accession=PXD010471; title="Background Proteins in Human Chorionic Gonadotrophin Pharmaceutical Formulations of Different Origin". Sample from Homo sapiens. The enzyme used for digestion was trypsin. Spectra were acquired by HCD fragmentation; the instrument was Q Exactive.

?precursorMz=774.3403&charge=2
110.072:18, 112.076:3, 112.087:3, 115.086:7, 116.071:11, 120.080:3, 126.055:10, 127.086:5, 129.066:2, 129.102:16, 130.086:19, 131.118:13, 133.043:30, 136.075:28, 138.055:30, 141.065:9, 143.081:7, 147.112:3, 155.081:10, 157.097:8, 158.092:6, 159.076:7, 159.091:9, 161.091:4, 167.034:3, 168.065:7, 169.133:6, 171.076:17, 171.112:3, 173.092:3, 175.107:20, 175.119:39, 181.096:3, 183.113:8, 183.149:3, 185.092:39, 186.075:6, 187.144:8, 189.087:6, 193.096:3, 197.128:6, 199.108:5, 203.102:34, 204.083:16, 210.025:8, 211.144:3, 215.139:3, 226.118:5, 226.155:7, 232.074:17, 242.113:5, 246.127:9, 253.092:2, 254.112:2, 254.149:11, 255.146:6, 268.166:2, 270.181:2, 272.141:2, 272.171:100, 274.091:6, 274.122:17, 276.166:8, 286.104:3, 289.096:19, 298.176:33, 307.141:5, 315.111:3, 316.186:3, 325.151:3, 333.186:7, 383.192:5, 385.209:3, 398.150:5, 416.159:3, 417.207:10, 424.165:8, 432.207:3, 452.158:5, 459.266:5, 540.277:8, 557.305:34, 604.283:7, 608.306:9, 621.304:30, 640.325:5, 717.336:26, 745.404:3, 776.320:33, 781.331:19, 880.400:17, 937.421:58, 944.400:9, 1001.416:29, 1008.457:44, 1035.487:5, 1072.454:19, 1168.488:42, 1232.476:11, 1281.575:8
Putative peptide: TTIC(cam)AGYC(cam)P(ox)TMTR 50% / TTIC(cam)AGYC(cam)PTM(ox)TR 50%
Assigned peaks, taking the likeliest candidate: 112.087 [Imm-R-NH3], 133.043 [Imm-C(cam)], 136.075 [Imm-Y], 158.092 [y1-NH3+], 175.107 [a2+], 175.119 [y1+], 185.092 [b2-H2O+], 203.102 [b2+], 276.166 [y2+], 289.096 [internal C(cam)AG], 298.176 [b3-H2O+], 316.186 [b3+], 452.158 [internal C(cam)AGY], 621.304 [y5+], 781.331 [y6+], 944.400 [y7+], 1001.416 [y8+], 1072.454 [y9+], 1232.476 [y10+]